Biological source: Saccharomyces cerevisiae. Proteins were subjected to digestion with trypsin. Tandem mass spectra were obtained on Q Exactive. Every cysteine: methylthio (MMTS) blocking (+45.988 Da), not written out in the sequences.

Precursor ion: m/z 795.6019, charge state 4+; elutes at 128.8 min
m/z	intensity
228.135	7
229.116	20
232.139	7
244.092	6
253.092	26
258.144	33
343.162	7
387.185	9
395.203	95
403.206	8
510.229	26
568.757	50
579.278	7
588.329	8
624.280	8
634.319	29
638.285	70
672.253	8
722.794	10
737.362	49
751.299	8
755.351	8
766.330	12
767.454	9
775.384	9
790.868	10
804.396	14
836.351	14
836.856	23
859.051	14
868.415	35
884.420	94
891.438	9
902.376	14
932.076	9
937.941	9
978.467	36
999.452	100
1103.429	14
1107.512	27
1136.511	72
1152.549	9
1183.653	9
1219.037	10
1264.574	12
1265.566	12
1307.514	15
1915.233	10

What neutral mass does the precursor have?
3178.378 Da [(m/z − 1.00728) × 4].

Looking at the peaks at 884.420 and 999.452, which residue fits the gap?
A difference of 115.032 is observed; it matches aspartate (D), residue mass 115.027.

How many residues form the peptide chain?
28 amino acid residues.

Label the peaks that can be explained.
232.139 → y2
395.203 → y3
510.229 → y4
638.285 → y5
737.362 → y6
884.420 → y7
999.452 → y8
1136.511 → y9
568.757 → y9^2+
1264.574 → y10
868.415 → y15^2+
579.278 → y15^3+
258.144 → b3
387.185 → b4
1103.429 → b10
1307.514 → b12
722.794 → b13^2+
751.299 → b14^2+
836.351 → b16^2+
624.280 → y10-17^2+
228.135 → int(VQ)
229.116 → int(VE)
244.092 → int(QD)
253.092 → int(HD)
343.162 → int(VQD)
836.856 → b16^2+ 13C

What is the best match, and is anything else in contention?
TGVEGYHDEDGFHGVAMLQHDFVQDYGR, probability 99%